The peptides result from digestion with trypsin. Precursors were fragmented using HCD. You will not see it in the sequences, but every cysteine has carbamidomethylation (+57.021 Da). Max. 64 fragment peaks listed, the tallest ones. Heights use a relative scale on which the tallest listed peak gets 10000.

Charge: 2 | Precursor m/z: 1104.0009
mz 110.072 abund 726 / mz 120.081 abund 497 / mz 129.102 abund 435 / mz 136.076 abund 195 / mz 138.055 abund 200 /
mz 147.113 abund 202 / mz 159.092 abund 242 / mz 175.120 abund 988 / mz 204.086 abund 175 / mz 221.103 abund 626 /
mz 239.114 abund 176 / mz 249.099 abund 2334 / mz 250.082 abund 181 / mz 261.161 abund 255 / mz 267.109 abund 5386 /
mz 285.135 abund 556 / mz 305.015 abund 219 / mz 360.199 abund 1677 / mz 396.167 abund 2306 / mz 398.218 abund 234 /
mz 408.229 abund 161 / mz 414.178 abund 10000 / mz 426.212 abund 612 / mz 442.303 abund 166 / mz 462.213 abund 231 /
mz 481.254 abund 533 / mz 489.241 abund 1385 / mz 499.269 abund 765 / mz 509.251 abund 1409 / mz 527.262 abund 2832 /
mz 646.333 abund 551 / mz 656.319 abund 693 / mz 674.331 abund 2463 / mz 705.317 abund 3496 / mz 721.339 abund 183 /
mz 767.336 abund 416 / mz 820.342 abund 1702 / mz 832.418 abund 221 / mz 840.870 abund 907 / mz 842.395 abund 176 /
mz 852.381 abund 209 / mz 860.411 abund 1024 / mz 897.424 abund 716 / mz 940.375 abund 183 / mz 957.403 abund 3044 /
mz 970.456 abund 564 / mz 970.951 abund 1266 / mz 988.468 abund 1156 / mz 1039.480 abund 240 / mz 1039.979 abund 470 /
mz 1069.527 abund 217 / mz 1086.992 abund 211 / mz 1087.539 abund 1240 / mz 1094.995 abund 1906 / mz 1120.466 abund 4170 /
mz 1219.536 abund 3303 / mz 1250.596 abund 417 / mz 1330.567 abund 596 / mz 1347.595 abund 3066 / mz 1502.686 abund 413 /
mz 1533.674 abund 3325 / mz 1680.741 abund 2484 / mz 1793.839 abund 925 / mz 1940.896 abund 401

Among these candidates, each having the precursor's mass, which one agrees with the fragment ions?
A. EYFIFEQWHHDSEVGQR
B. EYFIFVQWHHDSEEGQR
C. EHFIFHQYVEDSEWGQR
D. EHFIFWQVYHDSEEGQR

Chosen: D (EHFIFWQVYHDSEEGQR).

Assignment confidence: firm
Annotation: 110.072 = imm. H, 120.081 = imm. F, 136.076 = imm. Y, 159.092 = imm. W, 175.120 = y1, 239.114 = a2, 249.099 = b2-H2O, 261.161 = internal FI, 267.109 = b2, 285.135 = internal HF, 360.199 = y3, 396.167 = b3-H2O, 398.218 = internal HFI, 408.229 = internal FIF, 414.178 = b3, 462.213 = internal FWQ, 489.241 = y4, 499.269 = a4, 509.251 = b4-H2O, 527.262 = b4, 646.333 = a5, 656.319 = b5-H2O, 674.331 = b5, 705.317 = y6, 767.336 = y12(2+), 820.342 = y7, 832.418 = a6, 840.870 = y13(2+), 842.395 = b6-H2O, 860.411 = b6, 897.424 = y14(2+), 940.375 = y8-NH3, 957.403 = y8, 970.456 = b7-H2O, 970.951 = y15(2+), 988.468 = b7, 1039.480 = y16(2+), 1039.979 = y16(2+) iso1, 1069.527 = b8-H2O, 1087.539 = b8, 1094.995 = precursor-H2O(2+), 1120.466 = y9, 1219.536 = y10, 1250.596 = b9, 1330.567 = y11-NH3, 1347.595 = y11, 1502.686 = b11, 1533.674 = y12, 1680.741 = y13, 1793.839 = y14, 1940.896 = y15